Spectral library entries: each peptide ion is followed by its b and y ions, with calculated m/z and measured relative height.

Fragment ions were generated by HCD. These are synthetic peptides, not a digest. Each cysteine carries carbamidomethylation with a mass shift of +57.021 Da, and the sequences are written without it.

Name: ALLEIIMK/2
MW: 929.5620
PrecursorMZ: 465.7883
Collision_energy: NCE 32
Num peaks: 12
147.113 17 y1
185.128 49 b2
278.153 41 y2
373.728 4 y6^2
391.237 28 y3
427.255 3 b4
430.270 1 y7^2
504.321 29 y4
540.339 1 b5
633.364 44 y5
746.448 100 y6
859.532 5 y7

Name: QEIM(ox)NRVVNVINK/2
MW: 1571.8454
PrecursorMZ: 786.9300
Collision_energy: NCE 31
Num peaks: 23
147.113 25 y1
258.108 18 b2
261.156 100 y2
371.193 7 b3
374.240 38 y3
444.224 5 b7^2
473.308 9 y4
493.758 6 b8^2
550.779 60 b9^2
587.351 11 y5
600.314 40 b10^2
658.379 8 y11^2
713.877 6 b12^2
788.372 3 b6
887.440 6 b7
986.509 23 b8
1055.632 6 y9
1100.552 18 b9
1199.620 31 b10
1202.667 6 y10
1312.704 38 b11
1315.751 5 y11
1426.747 11 b12

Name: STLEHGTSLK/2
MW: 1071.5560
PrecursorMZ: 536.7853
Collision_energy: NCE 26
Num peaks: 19
147.113 58 y1
189.087 41 b2
260.197 9 y2
321.682 19 y6^2
347.229 14 y3
386.203 11 y7^2
431.214 55 b4
442.745 98 y8^2
448.277 9 y4
493.269 49 y9^2
505.298 41 y5
568.273 18 b5
625.294 9 b6
642.357 100 y6
726.342 11 b7
771.400 87 y7
813.374 23 b8
884.484 78 y8
926.458 36 b9

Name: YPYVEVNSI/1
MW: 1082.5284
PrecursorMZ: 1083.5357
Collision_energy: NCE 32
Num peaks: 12
219.134 3 y2
261.123 100 b2
333.177 3 y3
424.187 57 b3
432.245 1 y4
523.255 34 b4
652.298 42 b5
660.356 1 y6
751.366 13 b6
865.409 6 b7
920.472 2 y8
952.441 2 b8